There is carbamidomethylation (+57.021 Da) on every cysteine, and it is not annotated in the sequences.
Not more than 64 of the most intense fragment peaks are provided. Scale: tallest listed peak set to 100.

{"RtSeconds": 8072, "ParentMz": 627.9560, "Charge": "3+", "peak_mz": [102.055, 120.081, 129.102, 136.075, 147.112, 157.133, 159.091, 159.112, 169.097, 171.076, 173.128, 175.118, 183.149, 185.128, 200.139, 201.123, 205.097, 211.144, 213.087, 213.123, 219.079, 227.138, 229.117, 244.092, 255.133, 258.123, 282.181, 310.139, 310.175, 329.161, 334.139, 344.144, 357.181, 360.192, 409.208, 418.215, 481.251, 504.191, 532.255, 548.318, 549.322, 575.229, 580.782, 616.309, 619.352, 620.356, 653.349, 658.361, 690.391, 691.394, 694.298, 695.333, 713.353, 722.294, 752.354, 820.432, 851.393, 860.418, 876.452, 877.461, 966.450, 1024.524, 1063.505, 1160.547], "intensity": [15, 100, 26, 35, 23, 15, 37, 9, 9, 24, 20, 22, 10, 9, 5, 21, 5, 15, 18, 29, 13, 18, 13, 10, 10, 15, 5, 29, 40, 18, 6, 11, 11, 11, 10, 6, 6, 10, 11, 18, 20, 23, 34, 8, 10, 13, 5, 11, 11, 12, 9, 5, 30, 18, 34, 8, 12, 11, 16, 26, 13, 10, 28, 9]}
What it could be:
#1 N[Deamidated]MWAAFPPDVGGNVDYK (confidence 0.99)
Elemental formula: C86H120N20O26S
Calculated monoisotopic mass: 1880.8403 Da
Mass error: +3.1 ppm
Backbone bonds with an ion: 9 of 16
Protein: Myosin regulatory light chain 11 (MYL11, Q96A32)
Location: 138-154
Protein's organism: Homo sapiens
Labelled peaks: 120.081 imm. F | 129.102 y(1)-H2O | 136.075 imm. Y | 147.112 y(1) | 159.091 imm. W | 219.079 a(2) | 310.139 internal PPD | 310.175 y(2) | 329.161 internal WAA | 409.208 internal PPDV | 504.191 b(4) | 532.255 y(10)++ | 575.229 b(5) | 580.782 y(11)++ | 694.298 a(6) | 695.333 y(6) | 722.294 b(6) | 752.354 y(7) | 966.450 y(9) | 1063.505 y(10) | 1160.547 y(11)

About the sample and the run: The sample analysed here came from Homo sapiens. Recorded for this sample: method: strong cation exchange fractionation; extract: strong cation exchange peptide fraction; fraction: SCX fraction 3. Protease used: trypsin. The experiment used HCD for fragmentation.